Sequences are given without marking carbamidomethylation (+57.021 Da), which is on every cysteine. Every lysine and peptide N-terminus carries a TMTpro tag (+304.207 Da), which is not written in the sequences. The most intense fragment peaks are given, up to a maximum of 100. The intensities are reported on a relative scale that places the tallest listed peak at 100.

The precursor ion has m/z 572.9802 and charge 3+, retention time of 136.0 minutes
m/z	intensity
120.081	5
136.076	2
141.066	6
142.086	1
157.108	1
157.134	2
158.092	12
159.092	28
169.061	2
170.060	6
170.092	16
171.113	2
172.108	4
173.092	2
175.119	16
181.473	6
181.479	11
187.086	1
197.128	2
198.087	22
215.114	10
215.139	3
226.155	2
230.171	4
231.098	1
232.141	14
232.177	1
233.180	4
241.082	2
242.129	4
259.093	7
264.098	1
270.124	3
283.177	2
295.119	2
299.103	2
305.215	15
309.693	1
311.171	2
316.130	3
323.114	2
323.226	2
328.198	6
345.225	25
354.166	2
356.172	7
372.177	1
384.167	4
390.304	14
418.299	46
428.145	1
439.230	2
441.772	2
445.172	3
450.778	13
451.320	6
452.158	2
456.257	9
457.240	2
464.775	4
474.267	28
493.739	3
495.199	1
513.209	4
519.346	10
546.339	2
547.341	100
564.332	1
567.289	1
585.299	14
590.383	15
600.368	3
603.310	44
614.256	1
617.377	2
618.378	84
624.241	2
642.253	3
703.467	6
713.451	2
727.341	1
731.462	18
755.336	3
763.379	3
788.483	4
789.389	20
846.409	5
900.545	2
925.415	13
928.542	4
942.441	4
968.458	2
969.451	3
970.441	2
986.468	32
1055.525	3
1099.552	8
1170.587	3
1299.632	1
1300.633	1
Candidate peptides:
1. LEALGT(-18.01)GWEELGR, probability 0.90
Mods: dehydration on T6
Error: +1.2 ppm
Explained intensity: 79%
Cleavages seen: 12 of 12
Assigned peaks: 141.066 [internal GT(-18.01)], 157.108 [y1-H2O], 158.092 [y1-NH3], 159.092 [imm. W], 171.113 [internal LG], 175.119 [y1], 198.087 [internal GT(-18.01)G], 215.114 [y2-NH3], 231.098 [internal EE-CO], 232.141 [y2], 241.082 [internal EE-H2O], 259.093 [internal EE], 305.215 [tag ion], 311.171 [internal LGT(-18.01)G], 316.130 [internal WE], 328.198 [y3-NH3], 345.225 [y3], 354.166 [internal EEL-H2O], 372.177 [internal EEL], 384.167 [internal GT(-18.01)GW], 390.304 [a1], 418.299 [b1], 445.172 [internal WEE], 456.257 [y4-H2O], 457.240 [y4-NH3], 474.267 [y4], 493.739 [y9 2+], 519.346 [a2], 547.341 [b2], 585.299 [y5-H2O], 590.383 [a3], 600.368 [b3-H2O], 603.310 [y5], 618.378 [b3], 703.467 [a4], 713.451 [b4-H2O], 731.462 [b4], 788.483 [b5], 789.389 [y6], 846.409 [y7], 900.545 [a7], 928.542 [b7], 968.458 [y9-H2O], 969.451 [y9-NH3], 986.468 [y9], 1099.552 [y10], 1170.587 [y11], 1299.632 [y12], 1300.633 [y12 isotope]

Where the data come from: Species listed for the study: Homo sapiens and Mus musculus. The sample: run type: fraction series; material: hippocampus; tmt channels: wild type and Crbn knockout mice (4 each); fraction: 10. The protease used was trypsin. Acquired on Orbitrap Eclipse with HCD.